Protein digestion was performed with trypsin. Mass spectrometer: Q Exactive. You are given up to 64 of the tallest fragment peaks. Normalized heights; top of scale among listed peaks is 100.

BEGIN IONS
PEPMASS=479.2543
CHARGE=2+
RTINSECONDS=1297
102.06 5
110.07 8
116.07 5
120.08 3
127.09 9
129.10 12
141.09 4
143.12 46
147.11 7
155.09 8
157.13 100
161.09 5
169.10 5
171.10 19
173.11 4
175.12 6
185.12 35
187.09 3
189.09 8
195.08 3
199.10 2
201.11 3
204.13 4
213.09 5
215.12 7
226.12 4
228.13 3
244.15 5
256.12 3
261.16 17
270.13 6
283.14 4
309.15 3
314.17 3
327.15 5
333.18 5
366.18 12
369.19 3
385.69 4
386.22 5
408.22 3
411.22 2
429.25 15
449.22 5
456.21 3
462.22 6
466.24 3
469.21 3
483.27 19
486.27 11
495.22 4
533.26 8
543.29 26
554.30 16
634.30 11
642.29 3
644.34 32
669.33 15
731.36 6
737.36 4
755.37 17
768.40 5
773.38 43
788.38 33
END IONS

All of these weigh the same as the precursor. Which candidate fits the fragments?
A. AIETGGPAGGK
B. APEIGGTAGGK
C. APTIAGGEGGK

Selected: A, AIETGGPAGGK. Per candidate, the matched b and y ions number 9 for A, 5 for B and 4 for C.

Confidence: 99%
Annotation: 102.06 is imm E, 147.11 is y(1), 157.13 is a(2), 204.13 is y(2), 261.16 is y(3), 283.14 is internal-GGPA, 314.17 is b(3), 429.25 is y(5), 486.27 is y(6), 543.29 is y(7), 644.34 is y(8), 755.37 is y(9)-18, 773.38 is y(9)